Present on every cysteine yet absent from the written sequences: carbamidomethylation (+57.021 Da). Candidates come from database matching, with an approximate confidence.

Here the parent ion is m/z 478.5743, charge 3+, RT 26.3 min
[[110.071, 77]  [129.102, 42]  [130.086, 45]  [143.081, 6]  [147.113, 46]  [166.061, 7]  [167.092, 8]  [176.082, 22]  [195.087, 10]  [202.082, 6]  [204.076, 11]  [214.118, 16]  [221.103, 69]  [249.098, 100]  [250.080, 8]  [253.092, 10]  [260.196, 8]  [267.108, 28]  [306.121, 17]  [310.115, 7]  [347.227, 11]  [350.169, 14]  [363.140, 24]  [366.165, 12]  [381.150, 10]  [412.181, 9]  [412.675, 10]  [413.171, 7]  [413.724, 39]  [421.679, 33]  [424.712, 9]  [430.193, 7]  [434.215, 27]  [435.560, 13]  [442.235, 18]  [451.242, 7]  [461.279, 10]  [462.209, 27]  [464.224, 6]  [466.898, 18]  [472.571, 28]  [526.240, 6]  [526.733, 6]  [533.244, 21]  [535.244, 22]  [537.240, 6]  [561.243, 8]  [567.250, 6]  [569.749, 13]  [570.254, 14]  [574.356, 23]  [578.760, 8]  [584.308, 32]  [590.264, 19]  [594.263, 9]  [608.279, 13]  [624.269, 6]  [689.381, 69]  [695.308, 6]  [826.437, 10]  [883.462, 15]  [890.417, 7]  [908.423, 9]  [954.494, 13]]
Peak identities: 249.098 (b2-H2O) | 110.071 (imm H) | 689.381 (y6) | 147.113 (y1) | 130.086 (y1-NH3) | 129.102 (y1-H2O) | 413.724 (y7++) | 421.679 (b9-H2O++) | 584.308 (y12++) | 267.108 (b2) | 472.571 (p-H2O+++) | 462.209 (b5-H2O) | 363.140 (b4-H2O) | 574.356 (y5) | 535.244 (b11-H2O++) | 533.244 (b6-H2O) | 590.264 (b7-H2O) | 442.235 (y8++) | 306.121 (b3-H2O) | 214.118 (internal GGV) | 883.462 (y8) | 435.560 (y13+++) | 954.494 (y9) | 608.279 (b7) | 347.227 (y3) | 381.150 (b4) | 195.087 (internal HG) | 826.437 (y7) | 253.092 (internal HD) | 260.196 (y2) | 250.080 (b2-NH3) | 578.760 (b12-H2O++) | 167.092 (internal HG-CO) | 430.193 (internal DLNS) | 310.115 (internal GHD) | 202.082 (internal NS)
What it could be:
- Q[+0.9840]HGGVAGHDLNSLK - 99%
Molecular formula: C60H96N20O21 | Share of listed intensity explained: 72% | Bond coverage: 11 of 13 | Protein's organism: Homo sapiens | Precursor neutral mass: 1432.701 Da | Residues the ladder does not order: L10-N11

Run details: This one is from Homo sapiens. The digesting enzyme was trypsin. MS2 fragmentation method: HCD.